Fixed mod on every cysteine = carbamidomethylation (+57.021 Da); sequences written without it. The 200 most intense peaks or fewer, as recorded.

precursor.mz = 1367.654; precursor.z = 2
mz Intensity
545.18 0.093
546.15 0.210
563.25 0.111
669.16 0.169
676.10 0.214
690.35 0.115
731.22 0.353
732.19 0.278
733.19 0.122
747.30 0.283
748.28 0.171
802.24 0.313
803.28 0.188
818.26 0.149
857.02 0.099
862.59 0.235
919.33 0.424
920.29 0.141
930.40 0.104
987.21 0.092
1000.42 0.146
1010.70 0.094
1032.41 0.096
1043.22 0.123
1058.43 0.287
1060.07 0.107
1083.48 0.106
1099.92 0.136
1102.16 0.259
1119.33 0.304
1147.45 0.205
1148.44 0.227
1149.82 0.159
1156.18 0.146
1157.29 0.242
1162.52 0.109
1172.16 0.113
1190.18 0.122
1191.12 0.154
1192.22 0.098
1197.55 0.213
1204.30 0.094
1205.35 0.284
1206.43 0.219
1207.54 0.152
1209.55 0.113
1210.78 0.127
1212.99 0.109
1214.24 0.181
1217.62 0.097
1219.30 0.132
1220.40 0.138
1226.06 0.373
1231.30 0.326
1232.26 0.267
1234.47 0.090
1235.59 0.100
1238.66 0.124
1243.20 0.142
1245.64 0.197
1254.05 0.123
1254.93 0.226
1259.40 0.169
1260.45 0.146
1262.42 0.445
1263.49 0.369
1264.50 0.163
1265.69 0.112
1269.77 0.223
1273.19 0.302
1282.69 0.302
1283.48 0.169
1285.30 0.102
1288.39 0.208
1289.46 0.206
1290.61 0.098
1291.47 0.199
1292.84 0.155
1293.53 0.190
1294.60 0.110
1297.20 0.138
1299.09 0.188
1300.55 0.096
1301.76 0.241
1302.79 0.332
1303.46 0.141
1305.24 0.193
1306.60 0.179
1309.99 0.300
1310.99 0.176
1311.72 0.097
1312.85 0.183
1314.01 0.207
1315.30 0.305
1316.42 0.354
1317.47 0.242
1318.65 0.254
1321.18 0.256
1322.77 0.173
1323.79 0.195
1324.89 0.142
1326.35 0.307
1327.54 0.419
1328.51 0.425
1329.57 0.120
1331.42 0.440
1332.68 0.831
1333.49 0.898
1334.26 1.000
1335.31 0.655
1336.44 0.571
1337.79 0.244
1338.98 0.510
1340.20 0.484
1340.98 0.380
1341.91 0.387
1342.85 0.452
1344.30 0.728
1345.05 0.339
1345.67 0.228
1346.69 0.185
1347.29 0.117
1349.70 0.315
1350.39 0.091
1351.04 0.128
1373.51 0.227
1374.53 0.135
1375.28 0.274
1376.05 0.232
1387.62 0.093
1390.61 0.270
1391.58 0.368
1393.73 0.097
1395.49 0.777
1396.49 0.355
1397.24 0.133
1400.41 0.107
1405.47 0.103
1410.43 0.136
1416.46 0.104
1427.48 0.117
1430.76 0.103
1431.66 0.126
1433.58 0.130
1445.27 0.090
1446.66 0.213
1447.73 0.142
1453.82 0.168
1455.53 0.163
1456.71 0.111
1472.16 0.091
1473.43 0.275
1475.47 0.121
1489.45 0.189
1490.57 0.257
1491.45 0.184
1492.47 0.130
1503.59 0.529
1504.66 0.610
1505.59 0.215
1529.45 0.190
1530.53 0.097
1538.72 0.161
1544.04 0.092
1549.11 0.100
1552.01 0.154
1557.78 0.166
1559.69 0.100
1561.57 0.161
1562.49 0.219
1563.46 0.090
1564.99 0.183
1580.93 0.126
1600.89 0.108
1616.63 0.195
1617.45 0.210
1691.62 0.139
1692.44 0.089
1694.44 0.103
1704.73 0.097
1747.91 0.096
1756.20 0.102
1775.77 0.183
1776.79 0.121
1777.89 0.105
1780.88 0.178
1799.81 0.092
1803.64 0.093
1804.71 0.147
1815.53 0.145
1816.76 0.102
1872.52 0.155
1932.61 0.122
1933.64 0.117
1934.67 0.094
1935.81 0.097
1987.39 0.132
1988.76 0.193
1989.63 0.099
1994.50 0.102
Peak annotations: -
Peptide call: no confident match
Observed mass: 2733.293 Da

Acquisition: The proteins had been digested by trypsin. Fragmentation was carried out by CID. MS2 resolution: low (0.5 m/z tolerance).